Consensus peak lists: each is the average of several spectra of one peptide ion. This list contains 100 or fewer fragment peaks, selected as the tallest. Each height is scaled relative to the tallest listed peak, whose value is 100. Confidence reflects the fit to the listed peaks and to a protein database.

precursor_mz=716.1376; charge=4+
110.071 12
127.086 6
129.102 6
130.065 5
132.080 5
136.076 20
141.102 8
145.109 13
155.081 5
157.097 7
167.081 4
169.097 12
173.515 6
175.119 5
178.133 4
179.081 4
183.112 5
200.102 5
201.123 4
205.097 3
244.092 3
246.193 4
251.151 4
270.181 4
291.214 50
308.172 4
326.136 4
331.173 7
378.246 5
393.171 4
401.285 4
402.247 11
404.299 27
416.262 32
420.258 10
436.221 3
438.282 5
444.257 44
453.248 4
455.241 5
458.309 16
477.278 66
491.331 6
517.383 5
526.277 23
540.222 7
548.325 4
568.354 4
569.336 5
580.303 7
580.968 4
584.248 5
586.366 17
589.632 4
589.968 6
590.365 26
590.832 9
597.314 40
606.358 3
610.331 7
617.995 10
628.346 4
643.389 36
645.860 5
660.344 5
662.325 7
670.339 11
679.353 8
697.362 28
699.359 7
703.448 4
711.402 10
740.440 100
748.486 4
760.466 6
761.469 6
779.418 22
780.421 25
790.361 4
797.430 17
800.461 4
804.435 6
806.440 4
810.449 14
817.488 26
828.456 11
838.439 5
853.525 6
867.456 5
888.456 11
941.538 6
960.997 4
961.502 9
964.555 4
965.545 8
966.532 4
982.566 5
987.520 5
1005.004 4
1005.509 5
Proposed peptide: (+144.10)-EGLPSSILMFLHHC(+57.02)IEIPGQGIIR
Confidence: 99%
Mods: an iTRAQ 4-plex tag on the N-terminus and carbamidomethylation on C14
Calculated mass: 2860.5214 Da
Interpreted peaks:
y7 740.440
b3 444.257
y15+++ 597.314
y6 643.389
a3 416.262
b6-H2O 697.362
y5 586.366
y4 458.309
b7-H2O 810.449
tag ion 145.109
immonium H 110.071
b7 828.456
b16+++ 670.339
y9-NH3 965.545
internal-HC(+57.02)IE 540.222
b2 331.173
b5-H2O 610.331
b14+++ 13C 589.968
y8 853.525
b8 941.538
y1 175.119
b16++ 13C 1005.509
y5-NH3 569.336
y9 982.566
a7 800.461
y10++ 548.325
b5 628.346
internal-PGQGI 453.248
b16++ 1005.004
y9-H2O 964.555
y3 401.285
y16++ 960.997
b14+++ 589.632

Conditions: The sample is from Plasmodium falciparum. Fragmentation mode: HCD.